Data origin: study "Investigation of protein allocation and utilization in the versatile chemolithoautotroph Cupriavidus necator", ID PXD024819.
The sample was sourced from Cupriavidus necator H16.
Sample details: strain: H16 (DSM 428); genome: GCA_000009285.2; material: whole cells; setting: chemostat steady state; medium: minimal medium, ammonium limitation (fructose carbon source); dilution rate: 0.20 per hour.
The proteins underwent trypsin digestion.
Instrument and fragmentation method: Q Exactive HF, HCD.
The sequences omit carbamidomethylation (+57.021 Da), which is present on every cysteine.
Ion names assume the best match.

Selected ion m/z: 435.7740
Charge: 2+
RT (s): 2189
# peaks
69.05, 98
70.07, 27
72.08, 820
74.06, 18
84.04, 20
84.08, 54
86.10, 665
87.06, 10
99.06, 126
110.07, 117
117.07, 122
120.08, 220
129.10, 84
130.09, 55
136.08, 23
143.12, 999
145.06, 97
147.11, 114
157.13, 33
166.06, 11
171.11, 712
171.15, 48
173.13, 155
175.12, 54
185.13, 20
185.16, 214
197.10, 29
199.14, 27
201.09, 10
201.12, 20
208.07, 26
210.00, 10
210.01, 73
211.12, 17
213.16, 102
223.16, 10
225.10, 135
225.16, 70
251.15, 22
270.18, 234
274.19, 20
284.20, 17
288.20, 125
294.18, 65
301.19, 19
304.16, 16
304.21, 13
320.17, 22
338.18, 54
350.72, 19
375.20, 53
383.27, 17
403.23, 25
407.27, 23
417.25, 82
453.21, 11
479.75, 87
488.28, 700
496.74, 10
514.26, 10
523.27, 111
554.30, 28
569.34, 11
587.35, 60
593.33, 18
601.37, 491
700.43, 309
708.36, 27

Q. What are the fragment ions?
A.
143.12 → a2+
72.08 → V immonium
171.11 → b2+
488.28 → y4+
86.10 → L/I immonium
601.37 → y5+
700.43 → y6+
270.18 → b3+
185.16 → int(VL-CO)
288.20 → y2+
213.16 → int(VL)
417.25 → y3+
171.15 → int(VV-CO)
157.13 → int(LA-CO)
199.14 → int(VV)
185.13 → int(LA)
84.04 → E-H2O immonium
301.19 → y5++
350.72 → y6++
383.27 → b4+
284.20 → int(VLA)
201.09 → int(AE)

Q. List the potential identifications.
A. AVVLAERI (prob. 0.99)